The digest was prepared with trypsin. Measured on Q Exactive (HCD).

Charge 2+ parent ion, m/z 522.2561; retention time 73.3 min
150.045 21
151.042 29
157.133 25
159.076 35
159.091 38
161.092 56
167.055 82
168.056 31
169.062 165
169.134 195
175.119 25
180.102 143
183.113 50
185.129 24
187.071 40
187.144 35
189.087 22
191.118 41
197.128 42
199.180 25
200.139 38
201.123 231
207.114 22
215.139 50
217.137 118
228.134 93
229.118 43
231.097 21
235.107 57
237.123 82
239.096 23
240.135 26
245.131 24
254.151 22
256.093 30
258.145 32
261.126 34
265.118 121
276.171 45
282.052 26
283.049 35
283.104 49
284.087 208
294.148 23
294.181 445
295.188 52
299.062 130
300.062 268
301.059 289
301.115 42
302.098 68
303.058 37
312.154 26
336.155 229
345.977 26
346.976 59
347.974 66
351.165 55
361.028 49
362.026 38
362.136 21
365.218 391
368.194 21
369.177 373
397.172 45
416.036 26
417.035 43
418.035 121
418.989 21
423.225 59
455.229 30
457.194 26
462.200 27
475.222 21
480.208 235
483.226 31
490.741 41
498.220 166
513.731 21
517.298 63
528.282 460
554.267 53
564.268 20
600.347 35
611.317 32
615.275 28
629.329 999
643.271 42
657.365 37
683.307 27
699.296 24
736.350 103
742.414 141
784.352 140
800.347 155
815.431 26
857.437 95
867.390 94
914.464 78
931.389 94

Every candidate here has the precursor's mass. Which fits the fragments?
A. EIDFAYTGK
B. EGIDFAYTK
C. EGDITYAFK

Choose C, EGDITYAFK. The counts of b and y ions that match are 1 for A, 4 for B and 9 for C.

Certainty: confident, 99%
Peak labels:
159.076 → a2
169.062 → b2-H2O
187.071 → b2
276.171 → y2-H2O
284.087 → b3-H2O
294.181 → y2
302.098 → b3
336.155 → int. TYA
365.218 → y3
397.172 → b4-H2O
483.226 → int. TYAF
498.220 → b5-H2O
528.282 → y4
611.317 → y5-H2O
629.329 → y5
742.414 → y6
857.437 → y7
914.464 → y8
Probably co-isolated: LMTEM(ox)FEK/2 at m/z 522.74, with b2 245.131, y3 423.225, b4 475.222, y6 800.347, y7 931.389